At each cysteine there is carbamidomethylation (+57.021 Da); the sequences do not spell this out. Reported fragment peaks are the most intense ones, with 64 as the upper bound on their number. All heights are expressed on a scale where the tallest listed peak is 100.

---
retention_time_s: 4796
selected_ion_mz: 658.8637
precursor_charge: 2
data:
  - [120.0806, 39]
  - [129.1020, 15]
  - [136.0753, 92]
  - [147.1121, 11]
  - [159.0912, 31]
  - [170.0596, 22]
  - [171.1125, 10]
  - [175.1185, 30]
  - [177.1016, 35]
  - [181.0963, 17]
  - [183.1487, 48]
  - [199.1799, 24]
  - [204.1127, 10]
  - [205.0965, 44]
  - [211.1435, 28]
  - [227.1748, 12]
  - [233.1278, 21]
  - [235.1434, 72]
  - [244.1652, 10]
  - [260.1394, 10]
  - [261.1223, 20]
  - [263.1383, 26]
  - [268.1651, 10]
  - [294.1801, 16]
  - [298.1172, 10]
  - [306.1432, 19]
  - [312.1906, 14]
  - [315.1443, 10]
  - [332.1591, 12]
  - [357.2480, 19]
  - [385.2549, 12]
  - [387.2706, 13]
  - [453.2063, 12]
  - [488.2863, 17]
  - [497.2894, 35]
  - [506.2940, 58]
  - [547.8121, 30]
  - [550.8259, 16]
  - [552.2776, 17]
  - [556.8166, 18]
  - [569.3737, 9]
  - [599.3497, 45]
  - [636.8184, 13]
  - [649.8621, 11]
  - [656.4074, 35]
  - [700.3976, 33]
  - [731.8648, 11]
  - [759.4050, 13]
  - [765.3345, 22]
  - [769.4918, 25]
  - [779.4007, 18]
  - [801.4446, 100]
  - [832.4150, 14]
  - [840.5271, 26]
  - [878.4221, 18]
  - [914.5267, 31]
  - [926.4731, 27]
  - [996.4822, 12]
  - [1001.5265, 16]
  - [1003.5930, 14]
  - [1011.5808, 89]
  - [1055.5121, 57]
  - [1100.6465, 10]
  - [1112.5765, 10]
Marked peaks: 175.1185: y1, 387.2706: y3, 599.3497: y5, 700.3976: y6, 801.4446: y7, 914.5267: y8, 1011.5808: y9, 506.2940: y9++, 556.8166: y10++, 205.0965: b2, 306.1432: b3, 497.2894: y9-H2O++, 547.8121: y10-H2O++, 177.1016: a2, 649.8621: prec-H2O++, 294.1801: int. TPL-H2O, 312.1906: int. TPL, 120.0806: imm(F)
Sequences that fit:
* GFTPLTTPDLVR	very strong
Calculated mass: 1315.7136 Da
Precursor error: -0.6 ppm
Share of listed intensity explained: 41%
Cleavages seen: 8 of 11
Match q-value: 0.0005

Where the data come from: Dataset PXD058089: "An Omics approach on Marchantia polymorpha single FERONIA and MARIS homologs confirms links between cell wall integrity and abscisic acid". Taxonomy: Marchantia polymorpha. Thalli with rhizoids ground, urea/DTT extraction, chloroform-methanol precipitation, trypsin digest; pooled library SCX StageTip fractionation; EASY-nLC 1200 C18 nanoLC, Q Exactive Plus, data-dependent Top15 HCD. Sample details: run type: fraction series; material: thallus with rhizoids; pooled conditions: Tak-1, Tak-2, Mpfer-1, Mpmri-1; extract: strong cation exchange fractionation; fraction: SCX fraction 8. Cleaved with trypsin. Which instrument and fragmentation? Q Exactive Plus and HCD.